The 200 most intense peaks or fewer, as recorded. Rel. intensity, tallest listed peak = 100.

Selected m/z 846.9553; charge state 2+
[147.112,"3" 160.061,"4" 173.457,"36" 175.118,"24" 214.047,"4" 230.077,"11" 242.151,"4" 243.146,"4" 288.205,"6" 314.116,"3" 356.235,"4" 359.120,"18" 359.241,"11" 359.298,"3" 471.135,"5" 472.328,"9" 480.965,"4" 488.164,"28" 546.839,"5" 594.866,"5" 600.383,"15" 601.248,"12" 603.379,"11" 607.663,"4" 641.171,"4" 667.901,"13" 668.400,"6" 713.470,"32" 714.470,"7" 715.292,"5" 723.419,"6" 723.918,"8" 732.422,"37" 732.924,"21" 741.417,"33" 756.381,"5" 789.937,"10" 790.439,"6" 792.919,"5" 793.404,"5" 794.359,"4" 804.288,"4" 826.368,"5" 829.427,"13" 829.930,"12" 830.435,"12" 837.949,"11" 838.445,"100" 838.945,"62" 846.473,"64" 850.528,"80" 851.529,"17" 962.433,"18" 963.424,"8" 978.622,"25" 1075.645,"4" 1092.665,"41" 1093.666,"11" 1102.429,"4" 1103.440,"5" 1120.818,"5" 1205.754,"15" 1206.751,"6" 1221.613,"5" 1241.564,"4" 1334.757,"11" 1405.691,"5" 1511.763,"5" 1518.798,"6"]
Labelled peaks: 175.118 (y1) | 288.205 (y2) | 359.241 (y3) | 472.328 (y4) | 1092.665 (y10) | 546.839 (y10++) | 789.937 (y14++) | 601.248 (b6) | 1221.613 (b12) | 1405.691 (b14) | 1518.798 (b15) | 1075.645 (y10-NH3) | 723.918 (y13-H2O++) | 837.949 (precursor-H2O++) | 838.445 (precursor-NH3++) | 790.439 (y14++ 13C) | 838.945 (precursor-NH3++ 13C) | 1093.666 (y10 13C)
Sequence: GGNSREPSPLPELALR [fairly high]
Calculated mass: 1691.8955 Da | Mass error: +0.3 ppm | Explained intensity: 34% | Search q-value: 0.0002 | Order not shown by the fragments: N3-E6, P7-E12

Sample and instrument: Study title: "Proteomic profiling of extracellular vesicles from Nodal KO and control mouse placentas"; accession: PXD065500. Source species: Mus musculus. Sample details: material: placental extracellular vesicles; time: embryonic day 10.5; extract: size exclusion chromatography EVs, gel band. Proteolytic enzyme: trypsin. The instrument in this experiment was Orbitrap Fusion.